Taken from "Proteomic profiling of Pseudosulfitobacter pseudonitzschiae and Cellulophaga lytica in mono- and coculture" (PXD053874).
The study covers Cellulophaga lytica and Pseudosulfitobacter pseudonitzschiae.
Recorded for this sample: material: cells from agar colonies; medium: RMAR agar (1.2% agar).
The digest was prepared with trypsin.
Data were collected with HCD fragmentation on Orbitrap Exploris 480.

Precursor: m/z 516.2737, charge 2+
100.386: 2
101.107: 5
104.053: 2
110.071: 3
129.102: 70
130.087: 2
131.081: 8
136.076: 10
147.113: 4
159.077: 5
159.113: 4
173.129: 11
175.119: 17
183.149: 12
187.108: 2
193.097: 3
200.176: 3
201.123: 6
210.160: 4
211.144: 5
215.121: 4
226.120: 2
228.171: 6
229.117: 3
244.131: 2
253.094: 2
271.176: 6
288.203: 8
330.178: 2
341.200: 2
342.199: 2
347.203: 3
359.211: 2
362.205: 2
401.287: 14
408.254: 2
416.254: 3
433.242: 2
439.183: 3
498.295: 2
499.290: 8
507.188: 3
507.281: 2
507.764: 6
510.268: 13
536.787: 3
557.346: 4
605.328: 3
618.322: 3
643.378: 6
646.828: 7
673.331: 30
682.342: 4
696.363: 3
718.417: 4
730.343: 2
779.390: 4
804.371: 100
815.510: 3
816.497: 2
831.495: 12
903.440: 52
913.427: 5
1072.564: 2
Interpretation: KVMYYTAR 99%
Molecular formula: C47H74N12O12S
Calculated monoisotopic mass: 1030.5270 Da
Mass error: +5.7 ppm
Intensity explained: 48%
Backbone bonds with an ion: 6 of 7
Protein match: Dipeptidyl-peptidase IV (Celly_3275, F0RF75)
Protein positions: 354-361
Neutral mass: 1030.533 Da
Residues the ladder does not order: T6-A7
Fragment matches: y6 804.371, y7 903.440, y5 673.331, y1 175.119, y4 510.268, imm(Y) 136.076, b2 228.171, a1 101.107, b2-NH3 211.144, b2-H2O 210.160, y3 347.203, a2 200.176, b3-H2O 341.200, b3 359.211, y3-NH3 330.178, imm(M) 104.053